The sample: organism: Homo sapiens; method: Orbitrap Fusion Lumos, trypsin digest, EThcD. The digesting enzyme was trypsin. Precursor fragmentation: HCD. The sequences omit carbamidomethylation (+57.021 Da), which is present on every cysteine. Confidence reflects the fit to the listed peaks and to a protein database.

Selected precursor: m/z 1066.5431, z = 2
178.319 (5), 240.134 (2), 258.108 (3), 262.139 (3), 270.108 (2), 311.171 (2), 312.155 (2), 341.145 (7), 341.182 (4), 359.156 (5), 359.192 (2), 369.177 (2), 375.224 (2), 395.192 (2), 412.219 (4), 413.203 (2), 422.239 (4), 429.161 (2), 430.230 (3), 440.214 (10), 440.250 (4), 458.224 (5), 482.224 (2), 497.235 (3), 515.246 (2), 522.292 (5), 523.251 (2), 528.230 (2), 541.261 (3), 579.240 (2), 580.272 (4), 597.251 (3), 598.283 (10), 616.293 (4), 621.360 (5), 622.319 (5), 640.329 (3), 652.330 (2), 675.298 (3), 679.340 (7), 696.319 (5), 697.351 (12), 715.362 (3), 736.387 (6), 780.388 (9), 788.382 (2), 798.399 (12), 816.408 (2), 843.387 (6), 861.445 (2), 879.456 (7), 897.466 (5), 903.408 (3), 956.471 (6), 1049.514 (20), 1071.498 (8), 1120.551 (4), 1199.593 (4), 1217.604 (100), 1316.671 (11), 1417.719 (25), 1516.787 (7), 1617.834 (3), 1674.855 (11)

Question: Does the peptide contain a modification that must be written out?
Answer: Negative.

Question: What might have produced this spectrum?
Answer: AGETVGTVTVPAPTDDVFIDK (prob. 99%)

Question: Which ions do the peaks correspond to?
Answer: y2+ 262.14, y3+ 375.22, y4+ 522.29, y5+ 621.36, y6+ 736.39, y9+ 1049.51, y10+ 1120.55, y11+ 1217.60, y12+ 1316.67, y13+ 1417.72, y14+ 1516.79, y15+ 1617.83, y16+ 1674.86, b3+ 258.11, b4+ 359.16, b5+ 458.22, b6+ 515.25, b7+ 616.29, b8+ 715.36, b9+ 816.41, y11-H2O+ 1199.59, b4-H2O+ 341.15, b5-H2O+ 440.21, b6-H2O+ 497.24, b7-H2O+ 598.28, b8-H2O+ 697.35, b9-H2O+ 798.40, b10-H2O+ 897.47, a5+ 430.23, internal TVGT 359.19, internal PTDD 429.16, internal PAPTD 482.22, internal PTDDV 528.23, internal PAPTDD 597.25, internal PTDDVF 675.30

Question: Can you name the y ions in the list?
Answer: y2, y3, y4, y5, y6, y9, y10, y11, y12, y13, y14, y15 and y16.

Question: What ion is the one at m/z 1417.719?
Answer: The peak at m/z 1417.719 comes from y13+, that is, the last 13 residues (TVPAPTDDVFIDK), charge 1+.

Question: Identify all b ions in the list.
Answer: b3, b4, b5, b6, b7, b8 and b9.